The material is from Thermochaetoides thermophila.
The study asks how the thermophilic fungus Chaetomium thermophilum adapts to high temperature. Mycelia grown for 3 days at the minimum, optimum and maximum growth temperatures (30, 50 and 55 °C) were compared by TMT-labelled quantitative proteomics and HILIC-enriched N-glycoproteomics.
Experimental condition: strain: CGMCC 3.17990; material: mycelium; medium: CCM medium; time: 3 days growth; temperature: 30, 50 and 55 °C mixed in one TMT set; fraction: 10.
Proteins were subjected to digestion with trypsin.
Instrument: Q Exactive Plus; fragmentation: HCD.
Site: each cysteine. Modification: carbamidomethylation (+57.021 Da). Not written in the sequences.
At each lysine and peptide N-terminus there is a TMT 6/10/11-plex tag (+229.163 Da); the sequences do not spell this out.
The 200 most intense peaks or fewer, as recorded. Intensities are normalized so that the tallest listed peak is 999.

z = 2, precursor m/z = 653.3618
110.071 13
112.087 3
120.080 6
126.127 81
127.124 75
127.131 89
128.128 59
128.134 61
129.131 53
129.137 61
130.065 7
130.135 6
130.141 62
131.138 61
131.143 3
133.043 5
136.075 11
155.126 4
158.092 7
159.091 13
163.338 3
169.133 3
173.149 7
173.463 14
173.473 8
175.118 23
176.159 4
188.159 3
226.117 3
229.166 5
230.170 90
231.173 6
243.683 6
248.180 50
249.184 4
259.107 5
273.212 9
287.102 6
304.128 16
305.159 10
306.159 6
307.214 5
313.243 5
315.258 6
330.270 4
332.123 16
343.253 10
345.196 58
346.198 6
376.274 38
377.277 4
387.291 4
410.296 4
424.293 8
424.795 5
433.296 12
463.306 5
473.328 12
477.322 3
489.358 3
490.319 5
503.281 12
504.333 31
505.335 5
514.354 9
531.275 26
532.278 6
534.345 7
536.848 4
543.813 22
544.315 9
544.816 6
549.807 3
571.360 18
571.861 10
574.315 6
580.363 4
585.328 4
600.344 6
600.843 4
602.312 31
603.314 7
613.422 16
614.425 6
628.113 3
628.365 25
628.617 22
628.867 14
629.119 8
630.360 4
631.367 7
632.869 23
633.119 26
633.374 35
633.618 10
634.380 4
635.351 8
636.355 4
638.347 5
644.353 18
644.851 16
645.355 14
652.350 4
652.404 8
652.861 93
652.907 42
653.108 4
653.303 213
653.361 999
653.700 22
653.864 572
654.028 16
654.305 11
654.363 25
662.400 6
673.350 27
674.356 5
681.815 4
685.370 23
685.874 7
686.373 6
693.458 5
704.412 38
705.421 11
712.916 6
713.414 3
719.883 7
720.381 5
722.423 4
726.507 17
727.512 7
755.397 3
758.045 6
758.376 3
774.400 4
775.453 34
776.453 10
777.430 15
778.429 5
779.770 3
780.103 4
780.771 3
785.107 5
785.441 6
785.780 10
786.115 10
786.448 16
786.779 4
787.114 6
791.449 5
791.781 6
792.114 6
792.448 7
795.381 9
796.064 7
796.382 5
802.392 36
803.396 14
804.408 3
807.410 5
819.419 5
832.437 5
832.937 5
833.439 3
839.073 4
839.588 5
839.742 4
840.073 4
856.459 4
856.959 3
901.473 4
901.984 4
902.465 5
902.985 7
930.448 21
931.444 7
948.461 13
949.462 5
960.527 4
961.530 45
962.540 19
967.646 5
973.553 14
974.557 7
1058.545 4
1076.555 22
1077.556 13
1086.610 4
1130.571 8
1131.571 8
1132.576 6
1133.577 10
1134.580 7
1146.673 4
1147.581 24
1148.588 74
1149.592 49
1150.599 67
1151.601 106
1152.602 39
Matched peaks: [(376.274, "y(1)"), (504.333, "y(2)"), (633.374, "y(3)"), (704.412, "y(4)"), (775.453, "y(5)"), (961.530, "y(6)"), (345.196, "b(1)"), (531.275, "b(2)"), (602.312, "b(3)"), (673.350, "b(4)"), (802.392, "b(5)"), (930.448, "b(6)"), (503.281, "a(2)"), (574.315, "a(3)"), (645.355, "a(4)"), (774.400, "a(5)"), (644.353, "prec-H2O²⁺"), (653.361, "prec²⁺"), (159.091, "W immonium"), (230.170, "tag ion"), (126.127, "tag reporter"), (127.124, "tag reporter"), (127.131, "tag reporter"), (128.128, "tag reporter"), (128.134, "tag reporter"), (129.131, "tag reporter"), (129.137, "tag reporter"), (130.135, "tag reporter"), (130.141, "tag reporter"), (131.138, "tag reporter"), (131.143, "tag reporter"), (231.173, "tag ion isotope"), (346.198, "b(1) isotope"), (377.277, "y(1) isotope"), (505.335, "y(2) isotope"), (532.278, "b(2) isotope"), (603.314, "b(3) isotope"), (634.380, "y(3) isotope"), (644.851, "prec-H2O²⁺ isotope"), (653.864, "prec²⁺ isotope"), (654.363, "prec²⁺ 2nd isotope"), (674.356, "b(4) isotope"), (705.421, "y(4) isotope"), (776.453, "y(5) isotope"), (803.396, "b(5) isotope"), (931.444, "b(6) isotope"), (962.540, "y(6) isotope")]
Candidate peptides: {"DWAAEQK": "confident"}
Molecular formula: C53[13C]8H94N12[15N]2O17 | Calculated mass: 1304.7130 Da | Precursor mass error: -3.1 ppm | Intensity explained: 61% | Cleavages seen: 6 of 6 | From protein: Exopolyphosphatase-like protein (CTHT_0035580, G0S6Z4) | Protein positions: 350-356 | Neutral mass: 1304.709 Da | Residues the ladder does not order: none